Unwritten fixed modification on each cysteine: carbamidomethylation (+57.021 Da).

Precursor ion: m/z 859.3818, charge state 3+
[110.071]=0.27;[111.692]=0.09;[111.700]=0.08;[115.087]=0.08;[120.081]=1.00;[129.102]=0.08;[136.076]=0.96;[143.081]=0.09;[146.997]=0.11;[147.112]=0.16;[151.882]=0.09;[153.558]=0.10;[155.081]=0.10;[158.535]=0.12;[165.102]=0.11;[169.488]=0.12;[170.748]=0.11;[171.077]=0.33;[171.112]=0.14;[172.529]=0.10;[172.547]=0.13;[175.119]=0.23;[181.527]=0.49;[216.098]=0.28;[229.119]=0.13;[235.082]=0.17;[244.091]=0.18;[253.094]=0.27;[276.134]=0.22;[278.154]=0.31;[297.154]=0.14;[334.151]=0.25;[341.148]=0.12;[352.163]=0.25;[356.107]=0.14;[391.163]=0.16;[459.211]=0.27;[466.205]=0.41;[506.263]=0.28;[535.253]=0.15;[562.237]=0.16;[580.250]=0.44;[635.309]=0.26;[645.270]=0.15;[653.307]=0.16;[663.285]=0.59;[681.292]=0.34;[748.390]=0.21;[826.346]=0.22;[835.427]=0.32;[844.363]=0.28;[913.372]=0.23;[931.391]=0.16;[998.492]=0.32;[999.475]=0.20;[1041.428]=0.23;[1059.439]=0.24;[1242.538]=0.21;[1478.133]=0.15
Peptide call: [Formyl]-HSVNNTYSQFQDEYSLEEVMK
Probability correct: 85%
Modified residues: formylation on the N-terminus; Precursor error: +2.4 ppm; Share of listed intensity explained: 73%; Cleavages seen: 16 of 20; Protein match: Sterol carrier protein 2 (Scp2, P32020); Measured neutral mass: 2575.124 Da; Stretches of unproven order: H1-S2, F10-Q11, D12-E13, E18-V19
Fragment ions:
| m/z | ion |
|---|---|
| 147.112 | y1+ |
| 278.154 | y2+ |
| 506.263 | y4+ |
| 635.309 | y5+ |
| 748.390 | y6+ |
| 835.427 | y7+ |
| 998.492 | y8+ |
| 1242.538 | y10+ |
| 253.094 | b2+ |
| 352.163 | b3+ |
| 466.205 | b4+ |
| 580.250 | b5+ |
| 681.292 | b6+ |
| 341.148 | b6++ |
| 844.363 | b7+ |
| 931.391 | b8+ |
| 1059.439 | b9+ |
| 129.102 | y1-H2O+ |
| 235.082 | b2-H2O+ |
| 334.151 | b3-H2O+ |
| 562.237 | b5-H2O+ |
| 663.285 | b6-H2O+ |
| 826.346 | b7-H2O+ |
| 913.372 | b8-H2O+ |
| 1041.428 | b9-H2O+ |
| 216.098 | int. NT |
| 229.119 | int. EV |
| 244.091 | int. QD |
| 276.134 | int. QF |
| 391.163 | int. FQD |
| 459.211 | int. SLEE |
| 110.071 | imm(H) |
| 120.081 | imm(F) |
| 136.076 | imm(Y) |

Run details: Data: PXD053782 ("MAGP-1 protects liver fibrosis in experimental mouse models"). The origin of the sample is Mus musculus. The sample: material: liver extracellular matrix scaffold; genotype: wild type (Mfap2+/+ littermate); treatment: carbon tetrachloride (CCl4) injection; time: 8 weeks of CCl4; extract: decellularized insoluble matrix, in-solution digest. Digestion protease: trypsin. The mass spectrometer used was LTQ Orbitrap Elite, with HCD as the fragmentation method.